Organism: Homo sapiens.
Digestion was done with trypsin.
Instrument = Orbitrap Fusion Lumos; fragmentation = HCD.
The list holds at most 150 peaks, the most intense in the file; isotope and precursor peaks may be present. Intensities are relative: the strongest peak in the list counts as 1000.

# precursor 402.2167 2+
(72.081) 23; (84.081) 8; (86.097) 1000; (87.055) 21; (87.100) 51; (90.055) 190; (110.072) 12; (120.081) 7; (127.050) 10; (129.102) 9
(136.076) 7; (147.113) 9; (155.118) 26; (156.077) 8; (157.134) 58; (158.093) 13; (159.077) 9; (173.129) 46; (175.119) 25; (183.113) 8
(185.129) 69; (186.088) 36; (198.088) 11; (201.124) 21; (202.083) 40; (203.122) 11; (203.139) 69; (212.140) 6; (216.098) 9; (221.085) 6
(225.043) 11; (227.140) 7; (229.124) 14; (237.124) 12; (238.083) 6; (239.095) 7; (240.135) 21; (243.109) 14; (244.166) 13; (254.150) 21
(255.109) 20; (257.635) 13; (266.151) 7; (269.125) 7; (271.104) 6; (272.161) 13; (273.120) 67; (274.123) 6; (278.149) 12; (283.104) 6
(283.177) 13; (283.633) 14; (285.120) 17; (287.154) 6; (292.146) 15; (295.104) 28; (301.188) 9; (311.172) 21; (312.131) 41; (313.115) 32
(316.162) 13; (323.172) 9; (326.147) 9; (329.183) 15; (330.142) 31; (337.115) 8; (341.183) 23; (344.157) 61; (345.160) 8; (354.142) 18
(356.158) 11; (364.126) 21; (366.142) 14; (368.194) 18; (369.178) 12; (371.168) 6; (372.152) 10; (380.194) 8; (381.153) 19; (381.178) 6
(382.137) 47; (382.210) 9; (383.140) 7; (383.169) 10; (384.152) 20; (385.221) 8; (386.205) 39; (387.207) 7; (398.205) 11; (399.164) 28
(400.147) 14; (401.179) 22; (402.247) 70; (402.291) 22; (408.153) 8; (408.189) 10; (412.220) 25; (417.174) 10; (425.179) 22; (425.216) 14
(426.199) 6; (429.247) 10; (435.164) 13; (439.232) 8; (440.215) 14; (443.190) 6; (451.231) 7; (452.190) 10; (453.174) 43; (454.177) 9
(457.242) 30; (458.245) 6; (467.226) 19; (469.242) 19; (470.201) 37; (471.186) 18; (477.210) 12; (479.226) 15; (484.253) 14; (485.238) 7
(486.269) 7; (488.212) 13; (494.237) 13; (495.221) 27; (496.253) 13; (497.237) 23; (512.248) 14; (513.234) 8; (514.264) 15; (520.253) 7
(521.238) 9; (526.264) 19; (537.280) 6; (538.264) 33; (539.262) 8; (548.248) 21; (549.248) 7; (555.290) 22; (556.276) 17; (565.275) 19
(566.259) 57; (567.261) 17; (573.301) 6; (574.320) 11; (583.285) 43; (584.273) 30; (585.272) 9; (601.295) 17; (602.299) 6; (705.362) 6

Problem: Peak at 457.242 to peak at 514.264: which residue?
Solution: The gap comes to 57.022. The residue that fits is glycine (G), residue mass 57.021.

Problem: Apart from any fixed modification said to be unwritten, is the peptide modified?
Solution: No reportable modification.

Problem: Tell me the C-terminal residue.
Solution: Alanine (A).

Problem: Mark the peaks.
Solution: imm L/I (86.097); imm N (87.055); imm L/I iso1 (87.100); y1 (90.055); a2 (157.134); internal NA-CO (158.093); internal AS (159.077); internal SI-CO (173.129); internal SI-H2O (183.113); b2 (185.129); internal NA (186.088); internal AGS-H2O (198.088); internal SI (201.124); internal SN (202.083); y2 (203.139); internal AGS (216.098); internal NAG (243.109); a3 (244.166); b3-H2O (254.150); internal ASN-H2O (255.109); b3 (272.161); internal ASN (273.120); internal ASN iso1 (274.123); y4-H2O (329.183); internal SNAG (330.142); internal ASNA (344.157); internal ASNA iso1 (345.160); b4-H2O (368.194); b4-NH3 (369.178); b4 (386.205); b4 iso1 (387.207); a5 (429.247); b5-H2O (439.232); b5-NH3 (440.215); b5 (457.242); b5 iso1 (458.245); a6 (486.269); b6-H2O (496.253); b6-NH3 (497.237); b6 (514.264); a7 (573.301); b7-H2O (583.285); b7-NH3 (584.273); b7-NH3 iso1 (585.272); b7 (601.295); b7 iso1 (602.299)

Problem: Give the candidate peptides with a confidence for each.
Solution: IASNAGSIA
Probability correct: 0.99

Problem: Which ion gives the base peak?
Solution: m/z 86.097, ion imm L/I, the immonium ion of leucine or isoleucine.

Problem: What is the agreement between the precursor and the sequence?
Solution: Computed m/z 402.2165, giving +0.5 ppm error.

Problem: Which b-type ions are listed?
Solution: b2, b3, b4, b5, b6 and b7.

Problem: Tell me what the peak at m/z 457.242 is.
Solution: The annotation at m/z 457.242 is b5, which stands for the first 5 residues (IASNA), charge 1+.